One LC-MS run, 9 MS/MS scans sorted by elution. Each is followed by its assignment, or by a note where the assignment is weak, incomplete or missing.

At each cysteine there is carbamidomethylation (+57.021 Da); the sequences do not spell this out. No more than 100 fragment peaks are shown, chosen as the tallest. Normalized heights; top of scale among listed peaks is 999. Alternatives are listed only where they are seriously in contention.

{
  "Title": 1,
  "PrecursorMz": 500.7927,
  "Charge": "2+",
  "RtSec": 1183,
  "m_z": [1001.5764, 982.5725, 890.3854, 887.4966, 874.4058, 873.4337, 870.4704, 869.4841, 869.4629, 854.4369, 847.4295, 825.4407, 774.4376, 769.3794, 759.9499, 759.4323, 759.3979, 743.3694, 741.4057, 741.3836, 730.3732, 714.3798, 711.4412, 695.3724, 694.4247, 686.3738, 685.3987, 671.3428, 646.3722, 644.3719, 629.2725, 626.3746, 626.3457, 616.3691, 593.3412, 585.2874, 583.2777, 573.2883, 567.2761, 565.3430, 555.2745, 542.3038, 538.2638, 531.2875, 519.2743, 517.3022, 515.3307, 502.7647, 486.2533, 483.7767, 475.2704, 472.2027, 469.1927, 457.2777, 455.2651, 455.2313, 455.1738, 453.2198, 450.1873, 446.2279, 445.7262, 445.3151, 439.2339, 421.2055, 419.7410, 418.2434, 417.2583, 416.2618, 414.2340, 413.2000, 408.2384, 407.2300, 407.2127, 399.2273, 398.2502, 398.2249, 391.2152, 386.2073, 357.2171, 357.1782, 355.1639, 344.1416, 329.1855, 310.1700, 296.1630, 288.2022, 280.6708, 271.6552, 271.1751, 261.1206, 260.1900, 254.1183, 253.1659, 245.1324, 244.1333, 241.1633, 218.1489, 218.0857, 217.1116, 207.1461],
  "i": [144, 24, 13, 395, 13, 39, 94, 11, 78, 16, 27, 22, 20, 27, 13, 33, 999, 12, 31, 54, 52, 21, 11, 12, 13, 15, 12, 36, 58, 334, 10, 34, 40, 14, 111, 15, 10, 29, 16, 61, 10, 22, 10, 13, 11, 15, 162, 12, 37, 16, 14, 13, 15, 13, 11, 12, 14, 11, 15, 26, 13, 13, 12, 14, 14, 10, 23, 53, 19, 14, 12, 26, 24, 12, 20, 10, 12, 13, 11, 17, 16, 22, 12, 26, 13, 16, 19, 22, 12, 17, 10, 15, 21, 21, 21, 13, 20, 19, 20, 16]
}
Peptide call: LKDEVQIR, probability 99%
Monoisotopic mass: 999.5713 Da | Backbone bonds with an ion: 6 of 7 | Protein match: Outer membrane protein assembly factor BamA (bamA, A0A0H3C9L0) | Protein positions: 128-135 | Taxon: Caulobacter vibrioides | Precursor neutral mass: 999.571 Da
Interpreted peaks: 288.2022 is y2 | 416.2618 is y3 | 515.3307 is y4 | 644.3719 is y5 | 759.3979 is y6 | 887.4966 is y7 | 357.2171 is b3 | 486.2533 is b4 | 271.1751 is y2-NH3 | 398.2502 is y3-H2O | 741.3836 is y6-H2O | 869.4841 is y7-H2O | 870.4704 is y7-NH3 | 695.3724 is b6-H2O | 357.1782 is internal-EVQ | 472.2027 is internal-DEVQ

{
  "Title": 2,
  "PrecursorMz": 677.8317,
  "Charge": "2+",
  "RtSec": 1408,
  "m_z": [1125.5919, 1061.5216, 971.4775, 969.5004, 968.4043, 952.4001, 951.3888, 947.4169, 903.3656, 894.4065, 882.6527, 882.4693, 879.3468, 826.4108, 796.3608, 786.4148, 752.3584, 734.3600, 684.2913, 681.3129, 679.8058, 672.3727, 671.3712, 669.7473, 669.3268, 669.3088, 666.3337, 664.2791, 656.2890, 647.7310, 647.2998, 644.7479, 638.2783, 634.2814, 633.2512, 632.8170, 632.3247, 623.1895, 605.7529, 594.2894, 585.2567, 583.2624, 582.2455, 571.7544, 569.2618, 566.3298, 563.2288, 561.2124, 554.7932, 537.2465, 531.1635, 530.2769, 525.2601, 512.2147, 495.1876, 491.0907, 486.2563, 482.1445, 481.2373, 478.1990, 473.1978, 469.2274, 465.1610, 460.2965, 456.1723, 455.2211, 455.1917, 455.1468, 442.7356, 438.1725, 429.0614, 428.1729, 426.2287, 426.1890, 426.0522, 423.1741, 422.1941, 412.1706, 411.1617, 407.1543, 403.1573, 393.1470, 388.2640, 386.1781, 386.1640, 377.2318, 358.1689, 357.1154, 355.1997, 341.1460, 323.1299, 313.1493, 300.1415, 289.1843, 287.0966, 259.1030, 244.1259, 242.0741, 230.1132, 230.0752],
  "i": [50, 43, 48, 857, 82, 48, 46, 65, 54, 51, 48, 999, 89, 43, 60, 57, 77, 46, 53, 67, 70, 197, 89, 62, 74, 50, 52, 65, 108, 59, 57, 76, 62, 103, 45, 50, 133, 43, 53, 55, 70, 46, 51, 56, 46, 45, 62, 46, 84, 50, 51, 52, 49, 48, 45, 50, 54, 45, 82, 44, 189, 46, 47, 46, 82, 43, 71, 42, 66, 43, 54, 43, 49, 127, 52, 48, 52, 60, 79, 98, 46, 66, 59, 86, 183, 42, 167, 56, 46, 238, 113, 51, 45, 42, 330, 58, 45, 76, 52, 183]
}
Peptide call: NN[Deamidated]GVSPNPDAVAAK, probability 65%
Precursor neutral mass: 1353.649 Da
Interpreted peaks: 289.1843 is y3 | 671.3712 is y7 | 882.4693 is y9 | 969.5004 is y10 | 1125.5919 is y12 | 230.0752 is b2 | 287.0966 is b3 | 386.1640 is b4 | 473.1978 is b5 | 684.2913 is b7 | 554.7932 is y12-NH3(2+) | 455.1917 is b5-H2O | 456.1723 is b5-NH3 | 879.3468 is b9-NH3 | 259.1030 is a3 | 358.1689 is a4 | 669.3268 is parent-NH3(2+) | 244.1259 is internal-GVS | 594.2894 is internal-PNPDAV

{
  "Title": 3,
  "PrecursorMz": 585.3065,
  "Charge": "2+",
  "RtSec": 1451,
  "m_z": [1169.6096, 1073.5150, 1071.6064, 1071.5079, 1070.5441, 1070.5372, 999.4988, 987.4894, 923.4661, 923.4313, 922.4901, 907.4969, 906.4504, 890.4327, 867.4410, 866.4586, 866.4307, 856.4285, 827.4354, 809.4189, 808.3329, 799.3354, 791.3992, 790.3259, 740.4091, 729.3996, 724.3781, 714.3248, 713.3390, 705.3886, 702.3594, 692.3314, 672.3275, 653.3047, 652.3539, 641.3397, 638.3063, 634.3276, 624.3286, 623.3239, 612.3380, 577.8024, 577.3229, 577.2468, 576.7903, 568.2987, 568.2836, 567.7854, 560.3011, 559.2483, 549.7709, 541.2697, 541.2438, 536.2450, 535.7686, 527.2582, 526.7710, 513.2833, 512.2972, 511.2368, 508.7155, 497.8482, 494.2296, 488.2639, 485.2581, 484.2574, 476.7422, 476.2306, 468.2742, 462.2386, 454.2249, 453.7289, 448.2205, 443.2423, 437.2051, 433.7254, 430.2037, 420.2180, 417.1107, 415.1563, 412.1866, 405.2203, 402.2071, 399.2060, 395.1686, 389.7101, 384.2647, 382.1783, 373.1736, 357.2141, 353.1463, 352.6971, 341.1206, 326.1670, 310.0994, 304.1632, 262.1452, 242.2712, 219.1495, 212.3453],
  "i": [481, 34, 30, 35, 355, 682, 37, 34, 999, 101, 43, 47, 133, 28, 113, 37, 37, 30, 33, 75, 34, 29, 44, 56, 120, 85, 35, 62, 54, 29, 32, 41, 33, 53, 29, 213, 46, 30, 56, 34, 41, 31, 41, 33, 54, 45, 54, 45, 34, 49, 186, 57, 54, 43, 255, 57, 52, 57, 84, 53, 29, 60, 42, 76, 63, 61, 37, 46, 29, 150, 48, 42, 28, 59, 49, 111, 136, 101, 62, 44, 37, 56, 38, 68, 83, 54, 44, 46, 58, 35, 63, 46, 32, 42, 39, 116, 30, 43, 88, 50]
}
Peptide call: VFGGS[Dehydrated]VELHSR, probability 85%
Monoisotopic mass: 1168.5989 Da | Backbone bonds with an ion: 8 of 10 | Protein match: TonB-dependent outer membrane channel HutA (hutA, A0A0H3CA06) | Protein positions: 364-374 | Taxon: Caulobacter vibrioides | Precursor neutral mass: 1168.598 Da
Interpreted peaks: 399.2060 is y3 | 512.2972 is y4 | 641.3397 is y5 | 740.4091 is y6 | 809.4189 is y7 | 405.2203 is y7(2+) | 866.4586 is y8 | 433.7254 is y8(2+) | 923.4661 is y9 | 462.2386 is y9(2+) | 1070.5372 is y10 | 535.7686 is y10(2+) | 304.1632 is b3 | 430.2037 is b5 | 382.1783 is y3-NH3 | 623.3239 is y5-H2O | 906.4504 is y9-NH3 | 453.7289 is y9-NH3(2+) | 526.7710 is y10-H2O(2+) | 527.2582 is y10-NH3(2+) | 219.1495 is a2 | 576.7903 is parent-NH3(2+) | 1169.6096 is parent

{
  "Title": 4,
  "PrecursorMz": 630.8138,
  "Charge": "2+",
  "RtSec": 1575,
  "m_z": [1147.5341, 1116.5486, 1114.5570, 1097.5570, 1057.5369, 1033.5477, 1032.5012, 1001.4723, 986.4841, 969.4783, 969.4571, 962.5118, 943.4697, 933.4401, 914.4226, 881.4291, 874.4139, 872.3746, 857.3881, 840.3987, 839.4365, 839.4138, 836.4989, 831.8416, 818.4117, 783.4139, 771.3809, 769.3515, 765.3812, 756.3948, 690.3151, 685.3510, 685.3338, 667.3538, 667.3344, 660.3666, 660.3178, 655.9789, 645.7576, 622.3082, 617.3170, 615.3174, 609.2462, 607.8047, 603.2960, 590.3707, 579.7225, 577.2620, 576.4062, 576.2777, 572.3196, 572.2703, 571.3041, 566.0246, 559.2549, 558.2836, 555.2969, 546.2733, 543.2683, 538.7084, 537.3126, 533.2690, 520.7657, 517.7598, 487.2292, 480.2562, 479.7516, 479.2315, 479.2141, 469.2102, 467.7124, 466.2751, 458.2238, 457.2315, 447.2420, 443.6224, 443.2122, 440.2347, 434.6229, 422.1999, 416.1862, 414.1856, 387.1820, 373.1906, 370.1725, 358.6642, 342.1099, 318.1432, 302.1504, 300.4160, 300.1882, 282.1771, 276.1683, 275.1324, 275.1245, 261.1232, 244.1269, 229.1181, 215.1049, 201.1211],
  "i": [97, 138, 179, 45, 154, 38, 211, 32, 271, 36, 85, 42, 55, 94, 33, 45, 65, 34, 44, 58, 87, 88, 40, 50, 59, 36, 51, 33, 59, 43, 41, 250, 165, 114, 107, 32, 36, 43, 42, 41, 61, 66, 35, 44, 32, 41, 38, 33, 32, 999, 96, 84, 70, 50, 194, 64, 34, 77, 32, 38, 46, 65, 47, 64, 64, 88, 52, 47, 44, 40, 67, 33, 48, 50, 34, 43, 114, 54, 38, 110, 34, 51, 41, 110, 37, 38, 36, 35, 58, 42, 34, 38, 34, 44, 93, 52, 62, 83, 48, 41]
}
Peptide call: IDVDKNPGFAGQ, probability 99%
Monoisotopic mass: 1259.6146 Da | Backbone bonds with an ion: 11 of 11 | Protein match: Thioredoxin (CCNA_00109, A0A0H3C5Z7) | Protein positions: 73-84 | Taxon: Caulobacter vibrioides | Precursor neutral mass: 1259.613 Da
Interpreted peaks: 275.1324 is y3 | 422.1999 is y4 | 479.2315 is y5 | 576.2777 is y6 | 690.3151 is y7 | 818.4117 is y8 | 933.4401 is y9 | 1032.5012 is y10 | 1147.5341 is y11 | 229.1181 is b2 | 443.2122 is b4 | 571.3041 is b5 | 685.3510 is b6 | 839.4365 is b8 | 986.4841 is b9 | 1057.5369 is b10 | 1114.5570 is b11 | 559.2549 is y6-NH3 | 458.2238 is y9-H2O(2+) | 667.3344 is b6-H2O | 765.3812 is b7-NH3 | 969.4571 is b9-NH3 | 520.7657 is b10-NH3(2+) | 201.1211 is a2 | 300.1882 is a3 | 622.3082 is parent-NH3(2+) | 244.1269 is internal-DK | 302.1504 is internal-PGF

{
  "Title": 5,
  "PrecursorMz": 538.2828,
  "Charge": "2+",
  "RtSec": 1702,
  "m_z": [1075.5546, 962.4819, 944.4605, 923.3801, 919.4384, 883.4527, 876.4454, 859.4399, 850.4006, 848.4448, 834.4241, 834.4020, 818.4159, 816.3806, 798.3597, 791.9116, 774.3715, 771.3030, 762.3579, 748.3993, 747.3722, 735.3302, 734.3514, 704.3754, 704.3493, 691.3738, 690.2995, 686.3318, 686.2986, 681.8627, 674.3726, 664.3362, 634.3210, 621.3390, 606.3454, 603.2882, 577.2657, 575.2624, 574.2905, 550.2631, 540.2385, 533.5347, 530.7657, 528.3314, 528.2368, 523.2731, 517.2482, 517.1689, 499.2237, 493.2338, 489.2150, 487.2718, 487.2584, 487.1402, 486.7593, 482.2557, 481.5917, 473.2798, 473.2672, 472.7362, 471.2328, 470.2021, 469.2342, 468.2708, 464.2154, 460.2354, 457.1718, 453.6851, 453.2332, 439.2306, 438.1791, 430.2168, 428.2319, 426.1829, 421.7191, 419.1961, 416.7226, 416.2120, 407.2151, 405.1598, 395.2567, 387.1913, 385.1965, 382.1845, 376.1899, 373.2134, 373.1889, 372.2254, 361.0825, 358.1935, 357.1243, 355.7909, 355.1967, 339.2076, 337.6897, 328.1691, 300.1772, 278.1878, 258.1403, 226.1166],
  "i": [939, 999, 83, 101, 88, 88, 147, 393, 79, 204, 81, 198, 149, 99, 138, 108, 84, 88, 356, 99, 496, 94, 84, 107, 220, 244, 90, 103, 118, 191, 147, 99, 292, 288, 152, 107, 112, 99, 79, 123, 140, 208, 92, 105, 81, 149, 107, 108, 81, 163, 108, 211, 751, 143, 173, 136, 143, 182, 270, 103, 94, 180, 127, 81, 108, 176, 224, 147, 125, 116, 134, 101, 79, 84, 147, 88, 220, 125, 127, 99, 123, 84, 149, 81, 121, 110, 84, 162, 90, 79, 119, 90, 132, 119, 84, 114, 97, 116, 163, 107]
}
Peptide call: LMT[Dehydrated]GAFTPQK, probability 90%
Monoisotopic mass: 1074.5532 Da | Backbone bonds with an ion: 5 of 9 | Protein match: cytochrome-c oxidase (coxC, A0A0H3CF49) | Protein positions: 247-256 | Taxon: Caulobacter vibrioides | Precursor neutral mass: 1074.551 Da
Interpreted peaks: 372.2254 is y3 | 473.2672 is y4 | 691.3738 is y6 | 748.3993 is y7 | 962.4819 is y9 | 328.1691 is b3 | 385.1965 is b4 | 603.2882 is b6 | 704.3493 is b7 | 258.1403 is y2-NH3 | 355.1967 is y3-NH3 | 407.2151 is y8-H2O(2+) | 944.4605 is y9-H2O | 472.7362 is y9-H2O(2+) | 686.3318 is b7-H2O | 300.1772 is a3 | 1075.5546 is parent

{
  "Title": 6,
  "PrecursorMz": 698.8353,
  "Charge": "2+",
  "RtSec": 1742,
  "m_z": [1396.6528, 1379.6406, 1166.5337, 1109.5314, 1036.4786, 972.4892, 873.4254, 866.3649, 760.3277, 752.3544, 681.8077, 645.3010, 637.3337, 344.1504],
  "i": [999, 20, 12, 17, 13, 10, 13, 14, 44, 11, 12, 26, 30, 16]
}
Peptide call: MRELDDLYQ[Deamidated]GR, probability 85%
Monoisotopic mass: 1395.6453 Da | Backbone bonds with an ion: 5 of 10 | Protein match: Alanine dehydrogenase (CCNA_03689, A0A0H3CC84) | Protein positions: 204-214 | Taxon: Caulobacter vibrioides | Precursor neutral mass: 1395.656 Da
Interpreted peaks: 637.3337 is y5 | 752.3544 is y6 | 1109.5314 is y9 | 645.3010 is b5 | 760.3277 is b6 | 873.4254 is b7 | 1036.4786 is b8 | 344.1504 is y3-NH3 | 1396.6528 is parent

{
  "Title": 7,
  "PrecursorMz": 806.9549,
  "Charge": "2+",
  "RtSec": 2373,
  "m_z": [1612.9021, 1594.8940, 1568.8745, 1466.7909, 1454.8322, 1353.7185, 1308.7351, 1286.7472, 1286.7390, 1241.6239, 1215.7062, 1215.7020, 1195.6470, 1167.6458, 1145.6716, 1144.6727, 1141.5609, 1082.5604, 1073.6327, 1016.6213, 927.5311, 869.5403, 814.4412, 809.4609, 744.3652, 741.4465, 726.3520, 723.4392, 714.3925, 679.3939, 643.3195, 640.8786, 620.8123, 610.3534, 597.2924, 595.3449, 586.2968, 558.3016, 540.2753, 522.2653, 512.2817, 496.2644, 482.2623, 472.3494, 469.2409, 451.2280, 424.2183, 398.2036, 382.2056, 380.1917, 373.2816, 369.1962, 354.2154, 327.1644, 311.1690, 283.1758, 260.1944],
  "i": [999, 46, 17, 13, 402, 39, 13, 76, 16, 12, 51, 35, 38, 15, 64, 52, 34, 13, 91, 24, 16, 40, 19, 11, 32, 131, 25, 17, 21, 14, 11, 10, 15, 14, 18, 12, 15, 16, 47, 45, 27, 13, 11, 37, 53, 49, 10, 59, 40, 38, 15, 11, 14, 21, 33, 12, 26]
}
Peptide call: GTPAAAAGFKPGDVILK, probability 99%
Monoisotopic mass: 1611.8984 Da | Backbone bonds with an ion: 13 of 16 | Protein match: Metalloprotease MmpA (mmpA, Q9A710) | Protein positions: 156-172 | Taxon: Caulobacter vibrioides | Precursor neutral mass: 1611.895 Da
Interpreted peaks: 260.1944 is y2 | 373.2816 is y3 | 472.3494 is y4 | 741.4465 is y7 | 869.5403 is y8 | 1016.6213 is y9 | 1073.6327 is y10 | 1144.6727 is y11 | 1215.7062 is y12 | 1286.7472 is y13 | 679.3939 is y14(2+) | 1454.8322 is y15 | 327.1644 is b4 | 398.2036 is b5 | 469.2409 is b6 | 540.2753 is b7 | 597.2924 is b8 | 744.3652 is b9 | 1141.5609 is b13 | 620.8123 is b14(2+) | 1353.7185 is b15 | 1466.7909 is b16 | 723.4392 is y7-H2O | 380.1917 is b5-H2O | 451.2280 is b6-H2O | 522.2653 is b7-H2O | 726.3520 is b9-H2O | 512.2817 is a7 | 1612.9021 is parent | 283.1758 is internal-KPG | 311.1690 is internal-PAAA | 382.2056 is internal-PAAAA | 482.2623 is internal-PGDVI | 595.3449 is internal-PGDVIL | 1145.6716 is y11 isotope

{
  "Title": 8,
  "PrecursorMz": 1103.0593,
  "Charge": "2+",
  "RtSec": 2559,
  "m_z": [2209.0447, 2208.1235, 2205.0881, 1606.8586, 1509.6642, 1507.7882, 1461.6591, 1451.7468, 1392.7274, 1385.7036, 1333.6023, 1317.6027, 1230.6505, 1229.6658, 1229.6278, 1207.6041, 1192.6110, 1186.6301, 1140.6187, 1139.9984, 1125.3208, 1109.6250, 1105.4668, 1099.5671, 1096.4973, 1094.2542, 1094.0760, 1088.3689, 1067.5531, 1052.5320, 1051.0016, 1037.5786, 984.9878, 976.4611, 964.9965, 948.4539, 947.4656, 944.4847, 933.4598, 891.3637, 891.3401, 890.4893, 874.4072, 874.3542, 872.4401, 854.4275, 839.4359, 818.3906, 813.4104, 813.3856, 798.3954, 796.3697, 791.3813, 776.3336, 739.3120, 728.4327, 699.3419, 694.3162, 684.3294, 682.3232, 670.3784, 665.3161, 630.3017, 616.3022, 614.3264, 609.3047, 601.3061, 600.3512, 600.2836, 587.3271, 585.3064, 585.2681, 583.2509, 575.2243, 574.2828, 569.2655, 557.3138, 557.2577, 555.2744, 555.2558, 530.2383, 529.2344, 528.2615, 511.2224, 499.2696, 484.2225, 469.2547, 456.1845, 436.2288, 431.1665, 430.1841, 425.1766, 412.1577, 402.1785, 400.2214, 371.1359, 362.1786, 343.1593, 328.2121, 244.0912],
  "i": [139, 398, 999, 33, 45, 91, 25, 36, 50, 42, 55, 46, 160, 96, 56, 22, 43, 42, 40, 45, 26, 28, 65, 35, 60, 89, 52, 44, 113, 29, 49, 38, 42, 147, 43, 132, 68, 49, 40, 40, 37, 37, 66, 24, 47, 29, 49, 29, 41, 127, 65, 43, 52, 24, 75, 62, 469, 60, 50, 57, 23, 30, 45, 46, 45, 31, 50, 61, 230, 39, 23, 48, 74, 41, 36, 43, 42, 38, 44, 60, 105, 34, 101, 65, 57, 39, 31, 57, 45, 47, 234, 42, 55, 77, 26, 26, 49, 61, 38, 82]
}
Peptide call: not identified
Precursor neutral mass: 2204.104 Da

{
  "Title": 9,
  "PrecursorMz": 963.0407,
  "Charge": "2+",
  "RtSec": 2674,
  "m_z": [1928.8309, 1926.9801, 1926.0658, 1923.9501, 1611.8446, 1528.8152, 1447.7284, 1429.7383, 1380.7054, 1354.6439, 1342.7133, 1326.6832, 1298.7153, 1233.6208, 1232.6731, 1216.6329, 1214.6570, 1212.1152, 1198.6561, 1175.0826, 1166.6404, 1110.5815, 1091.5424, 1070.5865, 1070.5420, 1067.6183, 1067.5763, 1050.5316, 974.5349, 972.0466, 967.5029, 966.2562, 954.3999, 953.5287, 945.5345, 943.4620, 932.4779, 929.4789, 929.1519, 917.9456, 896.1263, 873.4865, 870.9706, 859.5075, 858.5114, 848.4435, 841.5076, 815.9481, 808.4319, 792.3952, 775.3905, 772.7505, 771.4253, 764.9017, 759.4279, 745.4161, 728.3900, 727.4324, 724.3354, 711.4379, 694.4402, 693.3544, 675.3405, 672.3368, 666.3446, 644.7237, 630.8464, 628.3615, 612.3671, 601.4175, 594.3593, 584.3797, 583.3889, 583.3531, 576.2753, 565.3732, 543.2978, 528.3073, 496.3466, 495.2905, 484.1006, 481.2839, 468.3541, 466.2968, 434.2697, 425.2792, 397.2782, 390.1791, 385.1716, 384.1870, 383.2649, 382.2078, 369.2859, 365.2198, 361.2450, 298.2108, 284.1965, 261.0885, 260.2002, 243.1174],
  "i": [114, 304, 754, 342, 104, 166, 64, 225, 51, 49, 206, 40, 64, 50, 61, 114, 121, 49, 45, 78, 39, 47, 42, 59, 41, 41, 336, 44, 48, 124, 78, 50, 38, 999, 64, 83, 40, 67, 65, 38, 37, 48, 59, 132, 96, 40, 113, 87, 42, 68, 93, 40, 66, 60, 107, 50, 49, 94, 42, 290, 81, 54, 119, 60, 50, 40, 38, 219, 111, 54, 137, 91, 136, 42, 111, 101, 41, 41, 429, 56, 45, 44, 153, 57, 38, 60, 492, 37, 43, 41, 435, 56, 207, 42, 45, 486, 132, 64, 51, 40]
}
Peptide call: IAIVVSQFNPEVT[Dehydrated]DGLLK, probability 70% / IAIVVSQFNPEVTD[Dehydrated]GLLK, probability 20%
The fragments leave the site open.
Protein match: 6,7-dimethyl-8-ribityllumazine synthase 1 (ribH1, Q9A9S4) | Protein positions: 9-26 | Taxon: Caulobacter vibrioides | Precursor neutral mass: 1924.067 Da
Interpreted peaks for the leading candidate: 260.2002 is y2 | 628.3615 is y6 | 727.4324 is y7 | 953.5287 is y9 | 1067.5763 is y10 | 1214.6570 is y11 | 1342.7133 is y12 | 1429.7383 is y13 | 1528.8152 is y14 | 764.9017 is y14(2+) | 870.9706 is y16(2+) | 298.2108 is b3 | 397.2782 is b4 | 496.3466 is b5 | 583.3889 is b6 | 711.4379 is b7 | 858.5114 is b8 | 1198.6561 is b11 | 528.3073 is y5-NH3 | 1050.5316 is y10-NH3 | 565.3732 is b6-H2O | 369.2859 is a4 | 468.3541 is a5 | 284.1965 is internal-AIV | 383.2649 is internal-AIVV | 390.1791 is internal-QFN

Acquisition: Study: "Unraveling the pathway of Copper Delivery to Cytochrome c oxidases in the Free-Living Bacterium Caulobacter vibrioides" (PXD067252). The sample was prepared from Caulobacter vibrioides NA1000. Conditions of this sample: strain: NA1000; material: whole cells. Digestion protease: trypsin. The measurements were made on timsTOF Pro.